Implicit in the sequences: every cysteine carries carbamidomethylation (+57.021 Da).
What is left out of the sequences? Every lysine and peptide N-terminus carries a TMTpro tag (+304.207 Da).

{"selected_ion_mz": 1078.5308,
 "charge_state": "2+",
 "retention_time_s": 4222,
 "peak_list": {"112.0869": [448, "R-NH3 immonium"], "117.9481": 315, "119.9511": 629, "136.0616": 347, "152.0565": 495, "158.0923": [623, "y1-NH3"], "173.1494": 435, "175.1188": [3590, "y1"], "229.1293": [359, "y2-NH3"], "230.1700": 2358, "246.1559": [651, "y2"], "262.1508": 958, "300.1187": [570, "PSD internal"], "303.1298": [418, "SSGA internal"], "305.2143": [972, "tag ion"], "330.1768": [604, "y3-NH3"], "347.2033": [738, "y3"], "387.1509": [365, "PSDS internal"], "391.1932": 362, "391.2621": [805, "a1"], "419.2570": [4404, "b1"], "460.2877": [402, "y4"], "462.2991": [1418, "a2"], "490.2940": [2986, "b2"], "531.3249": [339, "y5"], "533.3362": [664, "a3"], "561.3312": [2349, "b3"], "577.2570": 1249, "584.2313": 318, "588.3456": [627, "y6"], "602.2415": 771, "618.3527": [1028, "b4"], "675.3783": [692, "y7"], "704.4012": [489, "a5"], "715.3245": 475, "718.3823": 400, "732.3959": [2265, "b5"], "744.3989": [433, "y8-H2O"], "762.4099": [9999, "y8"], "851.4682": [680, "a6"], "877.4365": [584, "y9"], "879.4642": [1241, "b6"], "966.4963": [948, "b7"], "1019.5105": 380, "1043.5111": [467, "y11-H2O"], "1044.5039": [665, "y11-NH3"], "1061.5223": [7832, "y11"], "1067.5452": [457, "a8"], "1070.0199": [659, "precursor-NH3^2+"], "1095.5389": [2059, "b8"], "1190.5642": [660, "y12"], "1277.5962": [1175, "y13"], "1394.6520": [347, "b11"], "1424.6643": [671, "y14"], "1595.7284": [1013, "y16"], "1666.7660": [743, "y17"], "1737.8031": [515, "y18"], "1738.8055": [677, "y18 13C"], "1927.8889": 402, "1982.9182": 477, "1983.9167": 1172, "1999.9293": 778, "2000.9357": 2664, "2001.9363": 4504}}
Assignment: NAAGNFSEPSDSSGAITAR
Match confidence: very strong
Modifications: only the fixed ones; Chemical formula: C83[13C]7H143N25[15N]2O34; Intensity explained: 75%; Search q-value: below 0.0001; Protein: Titin (TTN, Q8WZ42); Neutral mass: 2155.047 Da; Order not fixed by the main ion series: P9-S10

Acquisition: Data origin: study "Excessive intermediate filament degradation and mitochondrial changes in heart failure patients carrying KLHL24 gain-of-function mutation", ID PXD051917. Derived from Homo sapiens. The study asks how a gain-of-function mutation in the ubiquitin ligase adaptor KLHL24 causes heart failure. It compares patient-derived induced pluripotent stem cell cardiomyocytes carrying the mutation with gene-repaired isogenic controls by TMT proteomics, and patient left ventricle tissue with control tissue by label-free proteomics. The protease here was trypsin. Setup: Orbitrap Exploris 480, HCD.